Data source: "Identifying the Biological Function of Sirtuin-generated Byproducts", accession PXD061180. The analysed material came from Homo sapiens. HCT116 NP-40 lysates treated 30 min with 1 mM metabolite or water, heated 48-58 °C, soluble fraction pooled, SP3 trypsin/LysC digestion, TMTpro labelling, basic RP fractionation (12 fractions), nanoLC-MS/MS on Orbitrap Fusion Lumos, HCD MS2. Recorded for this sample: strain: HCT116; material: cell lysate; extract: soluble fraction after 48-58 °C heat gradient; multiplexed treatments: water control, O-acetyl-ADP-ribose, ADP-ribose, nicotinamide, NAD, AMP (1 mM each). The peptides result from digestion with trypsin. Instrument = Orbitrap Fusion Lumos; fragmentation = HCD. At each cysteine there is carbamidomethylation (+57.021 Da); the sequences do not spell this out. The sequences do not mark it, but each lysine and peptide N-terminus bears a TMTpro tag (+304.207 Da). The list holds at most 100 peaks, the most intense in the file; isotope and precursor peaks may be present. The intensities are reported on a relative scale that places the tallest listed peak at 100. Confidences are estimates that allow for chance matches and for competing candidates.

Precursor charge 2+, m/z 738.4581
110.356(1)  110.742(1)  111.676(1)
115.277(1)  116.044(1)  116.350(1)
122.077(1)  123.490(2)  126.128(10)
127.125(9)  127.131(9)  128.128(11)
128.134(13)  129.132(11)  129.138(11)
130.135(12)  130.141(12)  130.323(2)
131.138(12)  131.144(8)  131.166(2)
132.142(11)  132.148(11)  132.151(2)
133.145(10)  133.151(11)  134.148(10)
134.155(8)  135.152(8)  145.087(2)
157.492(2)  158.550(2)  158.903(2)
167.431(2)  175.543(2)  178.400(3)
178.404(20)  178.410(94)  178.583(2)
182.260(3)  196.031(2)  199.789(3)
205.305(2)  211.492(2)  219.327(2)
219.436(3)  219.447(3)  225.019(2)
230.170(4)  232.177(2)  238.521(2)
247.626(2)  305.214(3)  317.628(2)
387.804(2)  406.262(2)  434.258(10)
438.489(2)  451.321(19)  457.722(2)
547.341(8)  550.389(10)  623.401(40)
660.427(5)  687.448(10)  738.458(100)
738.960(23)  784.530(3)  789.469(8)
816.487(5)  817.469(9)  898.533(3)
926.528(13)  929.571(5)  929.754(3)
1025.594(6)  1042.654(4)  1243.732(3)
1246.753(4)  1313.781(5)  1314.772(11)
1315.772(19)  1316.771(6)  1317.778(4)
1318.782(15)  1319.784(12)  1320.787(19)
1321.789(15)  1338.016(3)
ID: ELLDLHK (medium, 80%); alternatively something unlisted (very low, 20%)
Assigned peaks: 738.458: precursor++; 738.960: precursor++ isotope; 451.321: y1; 128.134: reporter; 131.138: reporter; 130.141: reporter; 130.135: reporter; 128.128: reporter; 133.151: reporter; 132.142: reporter; 129.132: reporter; 132.148: reporter; 129.138: reporter; 134.148: reporter; 126.128: reporter; 133.145: reporter; 434.258: b1; 127.131: reporter; 127.125: reporter; 131.144: reporter; 135.152: reporter; 547.341: b2; 134.155: reporter; 1025.594: b6; 929.571: y5; 660.427: b3; 816.487: y4; 1042.654: y6; 305.214: tag ion; 406.262: a1; 132.151: reporter